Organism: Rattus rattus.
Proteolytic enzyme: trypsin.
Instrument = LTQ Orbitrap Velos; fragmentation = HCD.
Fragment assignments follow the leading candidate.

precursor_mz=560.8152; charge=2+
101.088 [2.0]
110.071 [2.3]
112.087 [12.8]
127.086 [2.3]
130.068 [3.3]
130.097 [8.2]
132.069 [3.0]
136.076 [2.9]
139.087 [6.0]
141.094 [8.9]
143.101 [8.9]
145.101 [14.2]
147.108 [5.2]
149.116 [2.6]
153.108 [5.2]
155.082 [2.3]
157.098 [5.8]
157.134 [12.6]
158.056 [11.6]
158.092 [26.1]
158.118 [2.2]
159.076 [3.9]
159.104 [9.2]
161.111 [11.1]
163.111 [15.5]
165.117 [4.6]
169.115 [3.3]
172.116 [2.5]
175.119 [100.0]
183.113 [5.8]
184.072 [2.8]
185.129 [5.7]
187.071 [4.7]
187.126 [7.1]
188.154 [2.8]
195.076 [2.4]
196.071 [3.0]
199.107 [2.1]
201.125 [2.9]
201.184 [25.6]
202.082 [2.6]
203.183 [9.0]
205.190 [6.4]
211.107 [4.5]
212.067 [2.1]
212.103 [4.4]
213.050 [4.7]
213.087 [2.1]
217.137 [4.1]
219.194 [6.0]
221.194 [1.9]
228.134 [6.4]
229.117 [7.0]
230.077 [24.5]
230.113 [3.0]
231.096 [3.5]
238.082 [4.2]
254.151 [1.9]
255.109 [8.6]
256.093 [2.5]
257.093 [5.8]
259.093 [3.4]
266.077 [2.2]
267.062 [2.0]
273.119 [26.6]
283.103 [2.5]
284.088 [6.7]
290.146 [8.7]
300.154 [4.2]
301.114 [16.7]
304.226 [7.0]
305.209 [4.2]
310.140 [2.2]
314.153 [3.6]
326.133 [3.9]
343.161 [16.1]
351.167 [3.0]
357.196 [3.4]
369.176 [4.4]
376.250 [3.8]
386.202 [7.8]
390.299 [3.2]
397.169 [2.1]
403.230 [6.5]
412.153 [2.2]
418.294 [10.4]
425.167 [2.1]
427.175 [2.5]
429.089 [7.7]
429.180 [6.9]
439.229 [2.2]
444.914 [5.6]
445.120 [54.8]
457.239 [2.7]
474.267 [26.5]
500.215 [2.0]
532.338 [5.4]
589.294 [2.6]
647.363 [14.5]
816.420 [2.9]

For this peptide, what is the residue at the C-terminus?
Residue: arginine (R).

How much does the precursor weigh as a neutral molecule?
Evaluating 2 × (m/z − 1.00728) gives 1119.616 Da.

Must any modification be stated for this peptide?
Yes, the following: an iTRAQ 8-plex tag on the N-terminus.

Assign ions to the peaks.
| m/z | ion |
|---|---|
| 175.119 | y_1 +R |
| 290.146 | y_2 +D |
| 403.230 | y_3 +L |
| 474.267 | y_4 +A |
| 589.294 | y_5 +D |
| 418.294 | b_1 +(+304.21)-L |
| 532.338 | b_2 +N |
| 647.363 | b_3 +D |
| 158.092 | y_1-NH3 |
| 273.119 | y_2-NH3 |
| 386.202 | y_3-NH3 |
| 457.239 | y_4-NH3 |
| 390.299 | a_1 |
| 300.154 | int DAL |
| 301.114 | int NDA |
| 112.087 | immonium R-NH3 |
| 305.209 | tag ion |

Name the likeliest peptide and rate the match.
(+304.21)-LNDALDR, probability 99%

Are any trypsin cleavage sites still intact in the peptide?
Missed cleavages: none.